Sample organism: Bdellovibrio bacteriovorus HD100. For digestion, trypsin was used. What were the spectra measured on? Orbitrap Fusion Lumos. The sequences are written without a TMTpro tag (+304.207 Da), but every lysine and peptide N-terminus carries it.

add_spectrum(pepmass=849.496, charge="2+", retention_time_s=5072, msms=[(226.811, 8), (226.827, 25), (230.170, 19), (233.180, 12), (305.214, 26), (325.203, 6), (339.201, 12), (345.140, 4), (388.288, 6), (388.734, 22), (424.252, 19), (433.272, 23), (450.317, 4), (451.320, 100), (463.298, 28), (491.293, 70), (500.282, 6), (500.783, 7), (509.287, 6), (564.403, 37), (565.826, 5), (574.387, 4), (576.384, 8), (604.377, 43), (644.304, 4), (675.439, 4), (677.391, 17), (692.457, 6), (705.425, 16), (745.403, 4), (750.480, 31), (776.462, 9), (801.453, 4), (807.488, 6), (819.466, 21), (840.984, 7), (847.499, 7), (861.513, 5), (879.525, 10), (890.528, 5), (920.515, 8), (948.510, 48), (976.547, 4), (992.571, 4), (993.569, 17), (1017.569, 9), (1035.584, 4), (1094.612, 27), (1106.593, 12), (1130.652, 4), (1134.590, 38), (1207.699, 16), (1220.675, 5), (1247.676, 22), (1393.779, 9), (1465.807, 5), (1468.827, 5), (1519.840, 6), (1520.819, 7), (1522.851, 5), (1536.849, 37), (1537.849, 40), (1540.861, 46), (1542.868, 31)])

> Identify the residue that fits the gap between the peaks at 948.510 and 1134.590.
The peaks are 186.080 apart, matching tryptophan (W) with residue mass 186.079.

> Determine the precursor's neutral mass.
1696.977 Da; that is (m/z − 1.00728) times 2.

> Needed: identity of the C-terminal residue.
Lysine (K)

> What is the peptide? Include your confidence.
WITNEWIK (near certain, 99%)

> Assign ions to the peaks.
tag ion: 305.214
internal TNE: 345.140
y(1): 451.320
a(1): 463.298
b(1): 491.293
y(2): 564.403
a(2): 576.384
b(2): 604.377
b(3): 705.425
y(3): 750.480
b(4)-H2O: 801.453
b(4): 819.466
prec-NH3^2+: 840.984
y(4)-H2O: 861.513
y(4): 879.525
a(5): 920.515
b(5): 948.510
y(5)-NH3: 976.547
y(5): 993.569
y(6): 1094.612
a(6): 1106.593
b(6): 1134.590
y(7): 1207.699
b(7): 1247.676

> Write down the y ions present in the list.
y1, y2, y3, y4, y5, y6 and y7.

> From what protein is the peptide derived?
DapD protein (dapD, Q6MM68), residues 51 to 58.

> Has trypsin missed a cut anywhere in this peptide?
It has none.